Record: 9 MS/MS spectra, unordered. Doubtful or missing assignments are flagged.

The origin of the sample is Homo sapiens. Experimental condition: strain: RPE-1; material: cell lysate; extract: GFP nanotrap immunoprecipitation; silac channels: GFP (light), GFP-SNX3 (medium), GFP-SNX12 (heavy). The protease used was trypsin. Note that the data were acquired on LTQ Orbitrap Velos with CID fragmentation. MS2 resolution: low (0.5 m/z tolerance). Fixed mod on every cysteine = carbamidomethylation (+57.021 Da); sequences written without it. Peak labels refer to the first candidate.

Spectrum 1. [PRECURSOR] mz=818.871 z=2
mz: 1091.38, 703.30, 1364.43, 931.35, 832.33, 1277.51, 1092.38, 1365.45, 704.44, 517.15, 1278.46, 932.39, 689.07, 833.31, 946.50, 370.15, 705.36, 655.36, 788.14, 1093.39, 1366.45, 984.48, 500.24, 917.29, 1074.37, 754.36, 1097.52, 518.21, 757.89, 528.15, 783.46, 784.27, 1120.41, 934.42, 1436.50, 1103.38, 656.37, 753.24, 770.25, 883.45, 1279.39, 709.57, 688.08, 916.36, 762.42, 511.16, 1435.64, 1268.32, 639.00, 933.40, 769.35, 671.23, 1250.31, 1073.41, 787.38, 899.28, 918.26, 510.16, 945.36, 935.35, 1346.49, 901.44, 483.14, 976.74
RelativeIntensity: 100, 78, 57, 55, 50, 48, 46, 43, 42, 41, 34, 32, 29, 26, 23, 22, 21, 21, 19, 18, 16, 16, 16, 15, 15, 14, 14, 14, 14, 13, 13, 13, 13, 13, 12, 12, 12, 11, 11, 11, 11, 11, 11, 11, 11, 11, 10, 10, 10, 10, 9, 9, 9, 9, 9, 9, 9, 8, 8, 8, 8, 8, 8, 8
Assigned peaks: [(370.15, "y3 +NTK(+8)"), (517.15, "y4 +F"), (703.30, "y5 +W"), (832.33, "y6 +E"), (931.35, "y7 +V"), (1091.38, "y8 +C"), (1277.51, "y9 +W"), (1364.43, "y10 +S"), (1435.64, "y11 +A"), (934.42, "b8"), (1120.41, "b9 +W"), (1073.41, "y8-18"), (1074.37, "y8-17"), (1346.49, "y10-18"), (528.15, "b5-18"), (688.08, "b6-18"), (689.07, "b6-17"), (788.14, "b7-17"), (916.36, "b8-18"), (917.29, "b8-17"), (1103.38, "b9-17"), (1250.31, "b10-17"), (518.21, "y4+i"), (704.44, "y5+i"), (833.31, "y6+i"), (918.26, "b8-17+i"), (932.39, "y7+i"), (935.35, "b8+i"), (1092.38, "y8+i"), (1278.46, "y9+i"), (1365.45, "y10+i")]
Interpretation: NSASWCVEWFNTK(+8), 99%
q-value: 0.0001 | Residues whose order the peaks leave open: N1-S2, N11-K13

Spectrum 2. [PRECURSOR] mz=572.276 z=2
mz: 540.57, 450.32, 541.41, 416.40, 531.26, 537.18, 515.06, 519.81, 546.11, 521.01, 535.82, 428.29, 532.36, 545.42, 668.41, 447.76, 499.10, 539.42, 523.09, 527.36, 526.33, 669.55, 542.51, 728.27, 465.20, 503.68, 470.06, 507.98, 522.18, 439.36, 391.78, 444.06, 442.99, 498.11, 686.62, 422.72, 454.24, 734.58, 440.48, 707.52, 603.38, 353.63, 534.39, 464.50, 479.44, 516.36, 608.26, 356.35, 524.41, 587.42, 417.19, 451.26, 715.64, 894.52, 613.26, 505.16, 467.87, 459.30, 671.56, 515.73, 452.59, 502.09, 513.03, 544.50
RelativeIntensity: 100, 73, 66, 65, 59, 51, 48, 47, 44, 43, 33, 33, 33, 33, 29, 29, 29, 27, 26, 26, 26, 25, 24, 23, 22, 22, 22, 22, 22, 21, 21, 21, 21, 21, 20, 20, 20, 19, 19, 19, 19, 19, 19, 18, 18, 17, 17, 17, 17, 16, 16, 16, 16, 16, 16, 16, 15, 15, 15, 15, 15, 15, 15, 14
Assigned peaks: [(416.40, "y4"), (531.26, "y5 +D"), (668.41, "y6 +H"), (613.26, "b5"), (728.27, "b6 +D"), (459.30, "b4-17")]
Interpretation: LTFNHDGSSR(+10), 85% / other, 15%
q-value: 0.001 | Residues whose order the peaks leave open: L1-N4, G7-R10

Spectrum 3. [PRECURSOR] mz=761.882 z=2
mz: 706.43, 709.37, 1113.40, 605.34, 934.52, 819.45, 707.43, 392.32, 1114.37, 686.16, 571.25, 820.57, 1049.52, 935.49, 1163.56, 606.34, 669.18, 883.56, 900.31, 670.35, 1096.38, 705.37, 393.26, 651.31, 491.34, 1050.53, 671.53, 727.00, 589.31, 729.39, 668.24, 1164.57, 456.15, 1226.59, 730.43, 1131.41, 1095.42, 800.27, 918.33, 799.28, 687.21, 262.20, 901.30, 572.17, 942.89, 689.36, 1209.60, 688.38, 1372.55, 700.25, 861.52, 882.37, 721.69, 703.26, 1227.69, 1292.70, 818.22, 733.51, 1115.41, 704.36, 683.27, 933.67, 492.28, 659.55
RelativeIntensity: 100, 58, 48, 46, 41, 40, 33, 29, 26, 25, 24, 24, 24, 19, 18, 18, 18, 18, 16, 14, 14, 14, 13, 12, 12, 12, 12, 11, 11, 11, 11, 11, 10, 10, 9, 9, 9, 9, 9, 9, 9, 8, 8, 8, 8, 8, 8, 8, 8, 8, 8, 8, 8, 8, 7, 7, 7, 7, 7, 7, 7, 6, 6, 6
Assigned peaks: [(392.32, "y3 +IQK(+4)"), (491.34, "y4 +V"), (605.34, "y5 +N"), (706.43, "y6 +T"), (819.45, "y7 +L"), (934.52, "y8 +D"), (1049.52, "y9 +D"), (1163.56, "y10 +N"), (1292.70, "y11 +E"), (589.31, "b5"), (918.33, "b8 +DLT"), (1131.41, "b10 +NV"), (1372.55, "b12 +IQ"), (262.20, "y2-17"), (689.36, "y6-17"), (456.15, "b4-18"), (571.25, "b5-18"), (686.16, "b6-18"), (799.28, "b7-18"), (800.27, "b7-17"), (900.31, "b8-18"), (1113.40, "b10-18"), (1226.59, "b11-18"), (606.34, "y5+i"), (707.43, "y6+i"), (820.57, "y7+i"), (935.49, "y8+i"), (1050.53, "y9+i"), (1164.57, "y10+i"), (1227.69, "b11-18+i")]
Interpretation: ETENDDLTNVIQK(+4), 99%
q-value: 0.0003 | Residues whose order the peaks leave open: E1-T2, I11-Q12

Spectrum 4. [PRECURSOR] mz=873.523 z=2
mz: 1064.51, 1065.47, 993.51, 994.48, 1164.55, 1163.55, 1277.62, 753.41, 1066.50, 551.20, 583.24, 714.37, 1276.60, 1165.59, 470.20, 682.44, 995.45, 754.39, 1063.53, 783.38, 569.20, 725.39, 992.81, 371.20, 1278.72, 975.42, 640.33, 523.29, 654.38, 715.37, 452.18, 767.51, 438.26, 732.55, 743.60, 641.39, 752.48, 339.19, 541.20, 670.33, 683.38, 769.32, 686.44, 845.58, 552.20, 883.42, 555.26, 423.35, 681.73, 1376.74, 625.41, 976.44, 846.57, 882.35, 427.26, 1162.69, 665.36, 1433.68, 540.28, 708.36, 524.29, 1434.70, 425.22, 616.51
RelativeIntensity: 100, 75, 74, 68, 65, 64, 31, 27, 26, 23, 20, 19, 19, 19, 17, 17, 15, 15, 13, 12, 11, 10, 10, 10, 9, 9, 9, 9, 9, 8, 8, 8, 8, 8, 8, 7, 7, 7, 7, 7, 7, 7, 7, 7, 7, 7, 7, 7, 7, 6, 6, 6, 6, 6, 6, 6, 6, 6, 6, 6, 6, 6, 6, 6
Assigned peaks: [(427.26, "y3 +LYK(+4)"), (540.28, "y4 +L"), (767.51, "y7 +GAV"), (993.51, "y9 +EP"), (1064.51, "y10 +A"), (1163.55, "y11 +V"), (1276.60, "y12 +I"), (752.48, "y14^2 +QV"), (371.20, "b3 +IEQ"), (470.20, "b4 +V"), (583.24, "b5 +I"), (682.44, "b6 +V"), (753.41, "b7 +A"), (882.35, "b8 +E"), (523.29, "y4-17"), (975.42, "y9-18"), (452.18, "b4-18"), (665.36, "b6-17"), (555.26, "a5"), (654.38, "a6"), (725.39, "a7"), (683.38, "b6+i"), (754.39, "b7+i"), (1065.47, "y10+i")]
Interpretation: IEQVIVAEPGAVLLYK(+4), 99%
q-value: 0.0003 | Residues whose order the peaks leave open: I1-E2, G10-V12, L14-K16

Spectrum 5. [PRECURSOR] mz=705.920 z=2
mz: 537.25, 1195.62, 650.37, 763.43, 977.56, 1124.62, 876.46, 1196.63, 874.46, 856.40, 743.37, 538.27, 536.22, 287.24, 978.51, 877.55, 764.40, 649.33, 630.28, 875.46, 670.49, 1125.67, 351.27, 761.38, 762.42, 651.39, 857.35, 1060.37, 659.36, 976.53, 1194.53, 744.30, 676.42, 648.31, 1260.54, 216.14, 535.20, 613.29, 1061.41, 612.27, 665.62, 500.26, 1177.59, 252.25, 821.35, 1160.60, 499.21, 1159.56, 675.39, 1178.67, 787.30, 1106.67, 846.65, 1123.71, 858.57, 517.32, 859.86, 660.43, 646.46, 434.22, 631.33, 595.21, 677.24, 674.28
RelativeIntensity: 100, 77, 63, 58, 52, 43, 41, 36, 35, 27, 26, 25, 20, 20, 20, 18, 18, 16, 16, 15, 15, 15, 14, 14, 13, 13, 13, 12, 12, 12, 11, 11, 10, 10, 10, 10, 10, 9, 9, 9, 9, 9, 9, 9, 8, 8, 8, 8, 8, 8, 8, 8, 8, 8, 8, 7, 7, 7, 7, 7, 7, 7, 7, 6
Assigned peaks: [(252.25, "y2 +TK(+4)"), (351.27, "y3 +V"), (537.25, "y4 +W"), (650.37, "y5 +L"), (763.43, "y6 +L"), (876.46, "y7 +L"), (977.56, "y8 +T"), (1124.62, "y9 +F"), (1195.62, "y10 +A"), (216.14, "b2 +SQ"), (434.22, "b4 +AF"), (535.20, "b5 +T"), (648.31, "b6 +L"), (761.38, "b7 +L"), (874.46, "b8 +L"), (1060.37, "b9 +W"), (1159.56, "b10 +V"), (1260.54, "b11 +T"), (1106.67, "y9-18"), (517.32, "b5-18"), (630.28, "b6-18"), (743.37, "b7-18"), (856.40, "b8-18"), (538.27, "y4+i"), (651.39, "y5+i"), (764.40, "y6+i"), (857.35, "b8-18+i"), (875.46, "b8+i"), (877.55, "y7+i"), (978.51, "y8+i"), (1061.41, "b9+i"), (1125.67, "y9+i"), (1196.63, "y10+i")]
Interpretation: SQAFTLLLWVTK(+4), 99%
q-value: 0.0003 | Residues whose order the peaks leave open: S1-Q2

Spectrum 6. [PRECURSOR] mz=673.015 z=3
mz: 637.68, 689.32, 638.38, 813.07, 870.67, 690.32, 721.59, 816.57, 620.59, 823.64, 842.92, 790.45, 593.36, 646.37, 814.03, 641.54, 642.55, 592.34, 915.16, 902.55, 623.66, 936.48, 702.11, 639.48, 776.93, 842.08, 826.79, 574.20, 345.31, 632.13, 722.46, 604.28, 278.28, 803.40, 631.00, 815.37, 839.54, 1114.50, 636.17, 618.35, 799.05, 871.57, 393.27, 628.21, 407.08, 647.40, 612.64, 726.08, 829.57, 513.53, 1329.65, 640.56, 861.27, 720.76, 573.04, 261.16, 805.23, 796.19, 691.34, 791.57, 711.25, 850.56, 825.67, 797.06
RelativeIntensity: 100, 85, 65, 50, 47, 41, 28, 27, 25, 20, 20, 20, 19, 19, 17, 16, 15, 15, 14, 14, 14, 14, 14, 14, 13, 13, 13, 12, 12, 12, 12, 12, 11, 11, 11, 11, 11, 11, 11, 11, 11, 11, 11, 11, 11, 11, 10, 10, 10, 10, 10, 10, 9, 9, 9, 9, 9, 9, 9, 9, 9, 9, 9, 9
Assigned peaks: [(592.34, "y5"), (689.32, "y6 +P"), (345.31, "y6^2"), (790.45, "y7 +T"), (813.07, "y14^2"), (870.67, "y15^2 +D"), (278.28, "b2 +NY"), (393.27, "b3 +D"), (1114.50, "b9"), (261.16, "b2-17"), (636.17, "b5-17"), (690.32, "y6+i"), (791.57, "y7+i")]
Interpretation: NYDPYK(+8)PLDITPPPDQK(+8), 80% / other, 20%

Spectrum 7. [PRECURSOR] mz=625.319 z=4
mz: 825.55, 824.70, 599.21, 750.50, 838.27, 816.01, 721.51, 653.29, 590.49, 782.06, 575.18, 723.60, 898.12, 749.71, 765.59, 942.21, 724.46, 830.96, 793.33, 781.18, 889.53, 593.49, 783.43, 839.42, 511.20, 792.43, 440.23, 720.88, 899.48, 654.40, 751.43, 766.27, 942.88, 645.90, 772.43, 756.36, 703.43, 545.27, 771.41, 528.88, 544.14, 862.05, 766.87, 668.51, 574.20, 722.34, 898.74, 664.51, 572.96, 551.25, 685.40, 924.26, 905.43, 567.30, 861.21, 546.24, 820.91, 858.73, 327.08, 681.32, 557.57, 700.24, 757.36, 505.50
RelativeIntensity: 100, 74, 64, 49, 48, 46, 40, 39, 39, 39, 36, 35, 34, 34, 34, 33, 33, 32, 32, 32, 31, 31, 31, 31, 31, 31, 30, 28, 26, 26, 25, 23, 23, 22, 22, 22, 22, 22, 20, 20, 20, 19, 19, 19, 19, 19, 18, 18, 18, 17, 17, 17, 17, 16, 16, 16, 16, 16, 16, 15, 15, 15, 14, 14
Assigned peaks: [(653.29, "y6"), (781.18, "y14^2"), (824.70, "y15^2 +S"), (898.74, "y16^2 +F"), (942.21, "y17^2 +S"), (545.27, "b5"), (703.43, "b7 +AS"), (511.20, "b14^3"), (858.73, "b16^2 +EG"), (685.40, "b7-18")]
Interpretation: K(+4)VPSEASFSDVHLEEGESNSLTK(+4), 99%
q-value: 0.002 | Residues whose order the peaks leave open: K1-E5, D10-E14, E15-G16, S18-K23

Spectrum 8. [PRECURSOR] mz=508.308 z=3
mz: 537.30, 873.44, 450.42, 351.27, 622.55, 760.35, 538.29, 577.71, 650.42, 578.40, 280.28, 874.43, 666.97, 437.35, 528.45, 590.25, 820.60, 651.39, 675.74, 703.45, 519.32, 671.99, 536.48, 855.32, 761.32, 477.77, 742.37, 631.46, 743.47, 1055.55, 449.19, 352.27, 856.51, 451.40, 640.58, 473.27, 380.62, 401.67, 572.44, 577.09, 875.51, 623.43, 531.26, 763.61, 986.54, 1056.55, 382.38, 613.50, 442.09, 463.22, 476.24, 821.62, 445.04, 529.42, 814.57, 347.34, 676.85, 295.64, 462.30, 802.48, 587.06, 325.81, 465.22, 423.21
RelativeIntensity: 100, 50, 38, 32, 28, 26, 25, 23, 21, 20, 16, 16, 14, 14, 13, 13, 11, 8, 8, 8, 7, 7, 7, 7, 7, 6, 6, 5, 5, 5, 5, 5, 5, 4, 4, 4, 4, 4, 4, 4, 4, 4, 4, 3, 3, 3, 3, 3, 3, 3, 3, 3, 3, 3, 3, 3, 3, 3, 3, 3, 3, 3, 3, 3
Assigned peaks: [(280.28, "y2 +VR(+6)"), (351.27, "y3 +A"), (450.42, "y4 +V"), (537.30, "y5 +S"), (650.42, "y6 +L"), (763.61, "y7 +L"), (382.38, "y7^2"), (820.60, "y8 +G"), (640.58, "y12^2"), (590.25, "b6"), (703.45, "b7 +L"), (760.35, "b8 +G"), (873.44, "b9 +L"), (437.35, "b9^2"), (986.54, "b10 +L"), (622.55, "b13^2 +SVA"), (666.97, "y13-18^2"), (528.45, "b11-18^2"), (577.71, "b12-18^2"), (451.40, "y4+i"), (538.29, "y5+i"), (651.39, "y6+i"), (761.32, "b8+i"), (821.62, "y8+i"), (874.43, "b9+i")]
Interpretation: TAAFQALGLLSVAVR(+6), 98%
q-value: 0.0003 | Residues whose order the peaks leave open: T1-A3, F4-A6, V14-R15

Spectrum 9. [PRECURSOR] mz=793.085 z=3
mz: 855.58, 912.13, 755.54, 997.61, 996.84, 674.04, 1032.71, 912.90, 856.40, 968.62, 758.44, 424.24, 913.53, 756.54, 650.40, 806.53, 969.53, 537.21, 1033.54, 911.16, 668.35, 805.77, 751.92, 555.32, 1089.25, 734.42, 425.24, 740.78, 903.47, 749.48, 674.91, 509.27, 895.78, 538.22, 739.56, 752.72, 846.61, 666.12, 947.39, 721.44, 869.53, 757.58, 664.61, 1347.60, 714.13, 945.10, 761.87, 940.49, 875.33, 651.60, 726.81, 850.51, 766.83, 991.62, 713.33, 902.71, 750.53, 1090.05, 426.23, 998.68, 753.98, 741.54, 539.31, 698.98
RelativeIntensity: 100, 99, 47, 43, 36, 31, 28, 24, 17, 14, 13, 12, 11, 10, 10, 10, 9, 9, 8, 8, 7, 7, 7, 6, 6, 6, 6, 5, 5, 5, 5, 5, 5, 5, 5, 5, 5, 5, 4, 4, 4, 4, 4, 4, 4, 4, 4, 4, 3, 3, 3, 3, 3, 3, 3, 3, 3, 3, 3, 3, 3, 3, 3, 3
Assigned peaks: [(674.04, "y11^2"), (755.54, "y12^2 +Y"), (855.58, "y14^2 +VT"), (912.13, "y15^2 +L"), (968.62, "y16^2 +L"), (996.84, "y17^2 +G"), (1032.71, "y18^2 +A"), (1089.25, "y19^2 +L"), (555.32, "b6"), (668.35, "b7 +L"), (424.24, "b5-18"), (537.21, "b6-18"), (650.40, "b7-18"), (749.48, "b8-18"), (850.51, "b9-18"), (651.60, "b7-18+i")]
Interpretation: EALAGLLVTYPNSQEAENWK(+8)K(+8), 90%
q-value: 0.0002 | Residues whose order the peaks leave open: E1-A2, V8-T9, P11-K21